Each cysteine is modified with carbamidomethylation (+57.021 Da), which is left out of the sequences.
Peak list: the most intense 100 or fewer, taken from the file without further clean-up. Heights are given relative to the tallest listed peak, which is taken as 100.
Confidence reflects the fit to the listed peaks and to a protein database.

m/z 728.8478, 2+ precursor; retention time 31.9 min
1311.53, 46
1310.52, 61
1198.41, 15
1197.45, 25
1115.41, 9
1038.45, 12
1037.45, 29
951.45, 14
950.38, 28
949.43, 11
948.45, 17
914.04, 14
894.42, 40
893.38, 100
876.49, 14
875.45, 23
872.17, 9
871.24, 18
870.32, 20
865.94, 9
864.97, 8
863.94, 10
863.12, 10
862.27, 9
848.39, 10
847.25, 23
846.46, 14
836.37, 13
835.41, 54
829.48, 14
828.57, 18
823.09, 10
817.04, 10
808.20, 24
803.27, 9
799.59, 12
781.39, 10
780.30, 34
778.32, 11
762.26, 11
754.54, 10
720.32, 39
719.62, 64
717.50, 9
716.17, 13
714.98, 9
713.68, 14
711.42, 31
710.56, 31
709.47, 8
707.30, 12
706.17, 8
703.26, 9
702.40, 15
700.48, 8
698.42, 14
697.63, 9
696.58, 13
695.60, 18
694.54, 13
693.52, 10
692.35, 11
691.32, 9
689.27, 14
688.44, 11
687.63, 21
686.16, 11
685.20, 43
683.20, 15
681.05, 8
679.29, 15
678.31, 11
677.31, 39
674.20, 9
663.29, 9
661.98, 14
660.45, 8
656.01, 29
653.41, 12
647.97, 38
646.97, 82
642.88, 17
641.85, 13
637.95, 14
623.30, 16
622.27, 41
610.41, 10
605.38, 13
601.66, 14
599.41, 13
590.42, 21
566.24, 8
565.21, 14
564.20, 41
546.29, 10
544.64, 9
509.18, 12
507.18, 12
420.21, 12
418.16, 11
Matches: {"AHGQDLGTLGSCLQ": "99%"}
Elemental formula: C59H97N19O22S
Monoisotopic mass: 1455.6776 Da
Share of listed intensity explained: 43%
Cleavages seen: 9 of 13
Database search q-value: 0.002
Source protein: Collagen alpha-3(IV) chain (COL4A3, Q01955)
Neutral mass: 1455.681 Da
Peak annotations:
420.21: y3
507.18: y4
509.18: b5
564.20: y5
565.21: y5 iso1
622.27: b6
623.30: b6 iso1
677.31: y6
678.31: y6 iso1
679.29: b7
719.62: precursor-H2O^2+
762.26: b8-H2O
778.32: y7
780.30: b8
781.39: b8 iso1
835.41: y8
836.37: y8 iso1
893.38: b9
894.42: b9 iso1
948.45: y9
949.43: y9 iso1
950.38: b10
951.45: b10 iso1
1037.45: b11
1038.45: b11 iso1
1197.45: b12
1198.41: b12 iso1
1310.52: b13
1311.53: b13 iso1

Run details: The sample material stems from Homo sapiens. Sample details: material: epiretinal membrane; clinical group: idiopathic epiretinal membrane. Protein cleavage by trypsin. Spectra were acquired by CID fragmentation; the instrument was Orbitrap Fusion. Fragments were measured at unit resolution, so match them within 0.5 m/z.